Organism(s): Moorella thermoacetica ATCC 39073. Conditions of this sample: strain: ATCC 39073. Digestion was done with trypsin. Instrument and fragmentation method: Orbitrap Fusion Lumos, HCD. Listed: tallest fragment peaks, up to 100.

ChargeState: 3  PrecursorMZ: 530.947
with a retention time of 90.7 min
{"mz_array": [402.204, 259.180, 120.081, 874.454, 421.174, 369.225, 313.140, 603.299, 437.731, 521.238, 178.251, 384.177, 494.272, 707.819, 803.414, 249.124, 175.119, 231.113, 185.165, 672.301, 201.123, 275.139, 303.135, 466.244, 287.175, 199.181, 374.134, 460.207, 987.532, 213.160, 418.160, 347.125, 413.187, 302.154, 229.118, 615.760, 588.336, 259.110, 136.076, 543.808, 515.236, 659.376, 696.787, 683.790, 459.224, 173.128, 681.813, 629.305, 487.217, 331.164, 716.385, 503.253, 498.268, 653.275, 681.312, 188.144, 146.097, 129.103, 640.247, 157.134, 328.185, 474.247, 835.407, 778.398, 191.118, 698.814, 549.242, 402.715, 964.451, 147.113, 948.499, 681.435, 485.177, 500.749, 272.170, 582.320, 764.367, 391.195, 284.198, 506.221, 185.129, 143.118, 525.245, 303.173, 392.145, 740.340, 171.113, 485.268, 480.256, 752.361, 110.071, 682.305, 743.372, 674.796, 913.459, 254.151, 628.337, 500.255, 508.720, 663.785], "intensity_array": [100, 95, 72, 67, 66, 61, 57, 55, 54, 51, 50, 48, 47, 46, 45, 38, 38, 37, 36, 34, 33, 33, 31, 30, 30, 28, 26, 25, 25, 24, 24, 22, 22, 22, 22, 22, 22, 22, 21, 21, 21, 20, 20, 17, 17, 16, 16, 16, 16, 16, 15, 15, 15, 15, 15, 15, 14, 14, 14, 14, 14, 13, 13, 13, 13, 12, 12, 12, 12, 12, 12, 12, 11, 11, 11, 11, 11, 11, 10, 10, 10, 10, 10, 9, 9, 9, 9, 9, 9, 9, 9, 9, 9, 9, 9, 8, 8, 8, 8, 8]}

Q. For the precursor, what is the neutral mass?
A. 1589.819 Da, from (m/z − 1.00728) × 3.

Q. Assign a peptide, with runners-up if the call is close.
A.
1. EFDLVIASIHSGFR [near certain]

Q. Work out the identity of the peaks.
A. 175.12 (y1), 466.24 (y4), 603.30 (y5), 302.15 (y5^2), 716.39 (y6), 803.41 (y7), 874.45 (y8), 437.73 (y8^2), 987.53 (y9), 494.27 (y9^2), 543.81 (y10^2), 392.15 (b3), 485.27 (y9-H2O^2), 259.11 (b2-H2O), 374.13 (b3-H2O), 487.22 (b4-H2O), 249.12 (a2), 284.20 (VIA internal), 328.19 (DLV internal), 110.07 (immonium H), 120.08 (immonium F)

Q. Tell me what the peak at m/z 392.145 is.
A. m/z 392.145 is identified as b3, representing the first 3 residues (EFD), charge 1+.

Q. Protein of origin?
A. DNA polymerase beta (Moth_1748, Q2RHP0), residues 505 to 518; it is shared, with other genes numbering 1.

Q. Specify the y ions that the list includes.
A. y1, y4, y5, y6, y7, y8, y9 and y10.